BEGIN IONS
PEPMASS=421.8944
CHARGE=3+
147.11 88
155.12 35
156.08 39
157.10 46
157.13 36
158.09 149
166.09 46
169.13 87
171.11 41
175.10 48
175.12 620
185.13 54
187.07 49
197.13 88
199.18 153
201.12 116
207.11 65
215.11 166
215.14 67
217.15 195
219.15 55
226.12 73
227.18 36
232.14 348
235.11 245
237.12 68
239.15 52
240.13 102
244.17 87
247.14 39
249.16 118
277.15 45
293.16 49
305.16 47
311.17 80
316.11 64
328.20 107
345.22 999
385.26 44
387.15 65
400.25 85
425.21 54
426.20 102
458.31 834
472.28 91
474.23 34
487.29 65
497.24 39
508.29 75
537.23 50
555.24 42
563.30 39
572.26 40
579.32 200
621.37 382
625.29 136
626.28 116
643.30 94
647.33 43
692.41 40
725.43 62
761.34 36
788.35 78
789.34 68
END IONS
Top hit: QKADEAYLIGR 99%
Modified residues: none; Molecular formula: C55H90N16O18; Theoretical neutral mass: 1262.6619 Da; Bonds covered: 7 of 10; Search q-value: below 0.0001; Source protein: Pyruvate carboxylase, mitochondrial (PC, P11498); Location: 78-88; Organism: Homo sapiens
What each peak is: 158.09 (y1-17) | 171.11 (internal IG) | 175.12 (y1) | 187.07 (internal AD) | 199.18 (internal LI-28) | 207.11 (internal AY-28) | 215.11 (y2-17) | 227.18 (internal LI) | 232.14 (y2) | 235.11 (internal AY) | 239.15 (b2-18) | 240.13 (b2-17) | 249.16 (internal YL-28) | 277.15 (internal YL) | 311.17 (b3-17) | 316.11 (internal ADE) | 328.20 (b3) | 345.22 (y3) | 387.15 (internal ADEA) | 425.21 (b4-18) | 426.20 (b4-17) | 458.31 (y4) | 555.24 (b5-17) | 572.26 (b5) | 621.37 (y5) | 625.29 (b6-18) | 626.28 (b6-17) | 643.30 (b6) | 692.41 (y6) | 788.35 (b7-18) | 789.34 (b7-17)

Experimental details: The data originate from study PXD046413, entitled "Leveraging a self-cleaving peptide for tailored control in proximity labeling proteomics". The specimen is from Homo sapiens. Proteolysis: trypsin. Instrument: Q Exactive HF. Note that fragments of known charge are reported as if singly charged.